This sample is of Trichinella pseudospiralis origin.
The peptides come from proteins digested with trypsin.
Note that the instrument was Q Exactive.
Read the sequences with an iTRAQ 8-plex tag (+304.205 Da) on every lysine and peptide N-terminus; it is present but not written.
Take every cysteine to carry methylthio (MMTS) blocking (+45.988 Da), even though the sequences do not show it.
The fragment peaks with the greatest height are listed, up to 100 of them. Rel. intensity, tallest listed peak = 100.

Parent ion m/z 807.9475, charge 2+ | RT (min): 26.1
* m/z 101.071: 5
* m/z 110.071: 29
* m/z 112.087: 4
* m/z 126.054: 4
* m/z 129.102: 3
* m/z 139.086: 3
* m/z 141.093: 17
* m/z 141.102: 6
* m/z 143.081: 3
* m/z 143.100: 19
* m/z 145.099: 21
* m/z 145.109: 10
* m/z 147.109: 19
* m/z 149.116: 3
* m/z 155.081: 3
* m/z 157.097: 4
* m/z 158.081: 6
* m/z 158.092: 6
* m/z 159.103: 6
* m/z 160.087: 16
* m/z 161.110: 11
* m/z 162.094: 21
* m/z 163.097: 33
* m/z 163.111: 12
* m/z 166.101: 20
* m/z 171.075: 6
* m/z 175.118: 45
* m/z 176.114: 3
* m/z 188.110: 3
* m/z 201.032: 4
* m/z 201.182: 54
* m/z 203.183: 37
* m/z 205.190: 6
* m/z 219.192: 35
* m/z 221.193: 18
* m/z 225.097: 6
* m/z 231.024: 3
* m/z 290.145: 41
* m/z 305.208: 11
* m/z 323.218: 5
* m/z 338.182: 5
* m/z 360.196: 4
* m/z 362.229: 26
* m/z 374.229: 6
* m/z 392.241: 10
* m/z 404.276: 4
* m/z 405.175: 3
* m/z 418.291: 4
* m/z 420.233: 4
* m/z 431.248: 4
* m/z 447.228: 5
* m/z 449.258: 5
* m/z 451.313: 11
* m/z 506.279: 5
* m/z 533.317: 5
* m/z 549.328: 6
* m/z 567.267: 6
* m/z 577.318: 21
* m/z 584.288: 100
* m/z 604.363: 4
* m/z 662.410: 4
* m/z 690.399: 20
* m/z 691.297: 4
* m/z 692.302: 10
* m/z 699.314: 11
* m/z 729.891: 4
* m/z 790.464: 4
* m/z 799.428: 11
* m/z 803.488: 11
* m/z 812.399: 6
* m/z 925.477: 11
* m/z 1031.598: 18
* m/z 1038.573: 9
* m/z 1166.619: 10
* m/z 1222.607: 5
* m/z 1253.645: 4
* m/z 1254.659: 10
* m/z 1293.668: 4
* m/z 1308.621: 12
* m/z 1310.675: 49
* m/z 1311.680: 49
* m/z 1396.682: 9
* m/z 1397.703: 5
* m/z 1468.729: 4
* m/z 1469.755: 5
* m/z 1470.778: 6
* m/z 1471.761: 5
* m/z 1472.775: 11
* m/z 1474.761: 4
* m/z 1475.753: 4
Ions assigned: 175.118 (y1), 360.196 (y3), 447.228 (y4), 584.288 (y5), 699.314 (y6), 812.399 (y7), 925.477 (y8), 1038.573 (y9), 1166.619 (y11), 1253.645 (y12), 362.229 (b1), 449.258 (b2), 506.279 (b3), 577.318 (b4), 690.399 (b5), 803.488 (b6), 1031.598 (b8), 158.092 (y1-NH3), 567.267 (y5-NH3), 431.248 (b2-H2O), 549.328 (a4), 662.410 (a5), 799.428 (parent-NH3++), 101.071 (imm(Q)), 110.071 (imm(H)), 112.087 (imm(R-NH3)), 305.208 (cleaved tag)
Call: GSGAILLDHSGQR
ID confidence: very high, 99%
Formula: C61[13C]7H115N22[15N]O22; Theoretical neutral mass: 1613.8792 Da; Mass error: +0.8 ppm; Cleavages seen: 11 of 12; Observed mass: 1613.880 Da